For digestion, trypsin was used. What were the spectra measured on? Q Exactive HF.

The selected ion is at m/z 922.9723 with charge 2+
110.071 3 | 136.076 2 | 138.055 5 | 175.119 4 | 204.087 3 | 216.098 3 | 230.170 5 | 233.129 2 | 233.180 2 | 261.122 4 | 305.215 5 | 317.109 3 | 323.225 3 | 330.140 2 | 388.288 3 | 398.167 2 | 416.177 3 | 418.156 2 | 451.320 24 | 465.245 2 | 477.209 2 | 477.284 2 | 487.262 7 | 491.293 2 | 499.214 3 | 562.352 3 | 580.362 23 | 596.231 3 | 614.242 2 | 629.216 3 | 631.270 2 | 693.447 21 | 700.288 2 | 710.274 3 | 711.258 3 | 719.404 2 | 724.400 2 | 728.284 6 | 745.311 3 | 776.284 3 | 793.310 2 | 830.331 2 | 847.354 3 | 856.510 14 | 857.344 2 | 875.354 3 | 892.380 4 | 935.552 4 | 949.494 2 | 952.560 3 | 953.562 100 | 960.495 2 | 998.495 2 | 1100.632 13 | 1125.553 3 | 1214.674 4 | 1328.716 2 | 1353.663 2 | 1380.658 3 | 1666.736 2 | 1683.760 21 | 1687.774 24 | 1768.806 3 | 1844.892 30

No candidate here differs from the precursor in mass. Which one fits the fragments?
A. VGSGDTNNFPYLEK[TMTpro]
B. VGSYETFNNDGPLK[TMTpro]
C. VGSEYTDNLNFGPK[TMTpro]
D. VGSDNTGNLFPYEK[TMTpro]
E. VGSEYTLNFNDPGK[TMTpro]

A
Matching b and y ions: 12 for A, 1 for B, 1 for C, 6 for D and 1 for E.

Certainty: confident, 99%
Peak assignments: {"imm Y": 136.076, "int(TN)": 216.098, "int(PY-28)": 233.129, "int(PY)": 261.122, "cleaved tag": 305.215, "int(GSGD)": 317.109, "int(TNN)": 330.140, "b5-18": 398.167, "b5": 416.177, "y1": 451.320, "int(TNNF)": 477.209, "b6-18": 499.214, "y2-18": 562.352, "y2": 580.362, "b7-17": 614.242, "b7": 631.270, "y3": 693.447, "b8-17": 728.284, "b8": 745.311, "y4": 856.510, "b9-17": 875.354, "b9": 892.380, "y5-18": 935.552, "y5": 953.562, "y6": 1100.632, "y7": 1214.674, "y8": 1328.716}